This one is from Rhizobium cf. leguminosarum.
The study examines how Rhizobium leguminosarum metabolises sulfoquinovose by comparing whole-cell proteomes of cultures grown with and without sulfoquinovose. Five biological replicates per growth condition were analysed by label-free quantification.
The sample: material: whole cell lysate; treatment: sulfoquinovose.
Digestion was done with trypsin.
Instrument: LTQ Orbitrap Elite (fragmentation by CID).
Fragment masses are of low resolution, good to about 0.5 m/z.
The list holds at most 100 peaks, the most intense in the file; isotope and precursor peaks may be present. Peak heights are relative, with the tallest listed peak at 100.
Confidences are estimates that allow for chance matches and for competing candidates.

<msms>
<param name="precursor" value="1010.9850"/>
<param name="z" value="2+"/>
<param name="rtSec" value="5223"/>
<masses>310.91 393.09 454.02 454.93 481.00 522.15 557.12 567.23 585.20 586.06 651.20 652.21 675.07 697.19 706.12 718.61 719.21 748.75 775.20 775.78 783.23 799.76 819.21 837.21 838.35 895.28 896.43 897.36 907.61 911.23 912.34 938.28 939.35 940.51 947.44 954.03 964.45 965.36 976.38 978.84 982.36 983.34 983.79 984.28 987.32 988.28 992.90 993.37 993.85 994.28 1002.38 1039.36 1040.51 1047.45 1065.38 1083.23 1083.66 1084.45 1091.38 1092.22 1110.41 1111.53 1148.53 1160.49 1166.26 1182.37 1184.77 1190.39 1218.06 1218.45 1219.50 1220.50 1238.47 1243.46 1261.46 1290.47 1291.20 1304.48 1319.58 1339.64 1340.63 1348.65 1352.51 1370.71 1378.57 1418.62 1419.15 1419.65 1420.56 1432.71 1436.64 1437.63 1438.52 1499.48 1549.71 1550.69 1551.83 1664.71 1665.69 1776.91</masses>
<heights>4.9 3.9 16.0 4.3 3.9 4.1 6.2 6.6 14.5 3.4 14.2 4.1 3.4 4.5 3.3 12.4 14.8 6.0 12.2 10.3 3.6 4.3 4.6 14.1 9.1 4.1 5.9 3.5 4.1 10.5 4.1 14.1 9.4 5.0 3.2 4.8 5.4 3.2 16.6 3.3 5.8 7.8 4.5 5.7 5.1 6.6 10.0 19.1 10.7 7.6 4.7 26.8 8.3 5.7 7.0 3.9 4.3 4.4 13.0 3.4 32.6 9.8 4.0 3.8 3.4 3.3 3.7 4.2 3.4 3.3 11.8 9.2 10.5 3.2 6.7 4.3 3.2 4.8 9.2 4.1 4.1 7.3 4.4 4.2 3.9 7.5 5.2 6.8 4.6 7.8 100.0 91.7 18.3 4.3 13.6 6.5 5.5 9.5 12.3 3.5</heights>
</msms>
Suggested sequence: EAGVDLPTQATTWEEFAR
P(correct): 99%
Theoretical neutral mass: 2019.9538 Da; Precursor mass error: +0.8 ppm; Explained intensity: 57%; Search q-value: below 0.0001; Observed mass: 2019.955 Da; Residues the ladder does not order: E1-V4, F16-R18
Matched peaks: 393.09 = y3 | 454.02 = b5-H2O | 454.93 = b5-H2O M+1 | 522.15 = y4 | 557.12 = a6 | 567.23 = b6-H2O | 585.20 = b6 | 586.06 = b6 M+1 | 651.20 = y5 | 652.21 = y5 M+1 | 719.21 = y12^2 | 775.20 = y13^2 | 783.23 = b8 | 819.21 = y6-H2O | 837.21 = y6 | 838.35 = y6 M+1 | 911.23 = b9 or y16^2 | 938.28 = y7 | 939.35 = y7 M+1 | 964.45 = b10-H2O | 982.36 = b10 | 1039.36 = y8 | 1040.51 = y8 M+1 | 1065.38 = b11-H2O | 1110.41 = y9 | 1111.53 = y9 M+1 | 1238.47 = y10 | 1339.64 = y11 | 1340.63 = y11 M+1 | 1352.51 = b13-H2O | 1418.62 = y12-H2O | 1436.64 = y12 | 1437.63 = y12 M+1 | 1499.48 = b14 | 1549.71 = y13 | 1550.69 = y13 M+1 | 1664.71 = y14